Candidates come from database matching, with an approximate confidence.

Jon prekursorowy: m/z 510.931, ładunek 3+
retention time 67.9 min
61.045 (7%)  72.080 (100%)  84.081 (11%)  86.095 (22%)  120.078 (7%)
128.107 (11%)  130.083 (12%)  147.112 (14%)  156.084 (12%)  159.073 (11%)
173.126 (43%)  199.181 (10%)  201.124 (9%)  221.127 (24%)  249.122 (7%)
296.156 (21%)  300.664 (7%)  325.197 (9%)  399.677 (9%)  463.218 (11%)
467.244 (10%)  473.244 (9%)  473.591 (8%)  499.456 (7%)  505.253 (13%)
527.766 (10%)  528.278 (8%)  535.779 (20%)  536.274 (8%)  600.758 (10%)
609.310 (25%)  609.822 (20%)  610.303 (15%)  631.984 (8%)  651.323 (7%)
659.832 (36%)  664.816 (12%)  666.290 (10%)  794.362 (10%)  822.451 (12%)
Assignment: [Acetyl]-AVTFSDLHTEAGLK
Chance of being right: 0.90
Other candidates: none in contention
Mods: acetylation on the N-terminus
Elemental formula: C68H107N17O23
Calculated mass: 1529.7726 Da
Intensity explained: 53%
Backbone bonds with an ion: 4 of 13
Order not shown by the fragments: A1-V2, S5-L13
Ions assigned: 72.080 [immonium V], 84.081 [immonium K-NH3], 86.095 [immonium L/I], 120.078 [immonium F], 147.112 [y1], 201.124 [internal-VT], 221.127 [internal-TF-CO], 249.122 [internal-TF], 296.156 [b3-H2O], 463.218 [internal-FSDL], 505.253 [p-NH3³⁺], 535.779 [y10²⁺], 609.310 [y11²⁺], 651.323 [y12-NH3²⁺], 659.832 [y12²⁺]

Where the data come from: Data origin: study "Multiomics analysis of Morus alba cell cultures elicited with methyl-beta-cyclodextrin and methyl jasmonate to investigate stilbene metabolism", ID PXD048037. Sample origin: Morus alba. Experimental condition: material: suspension culture cells; extract: total protein, phenol extraction, tryptic digest. Protease used: trypsin. The instrument was 6550 iFunnel Q-TOF LC/MS, and the fragmentation method was CID.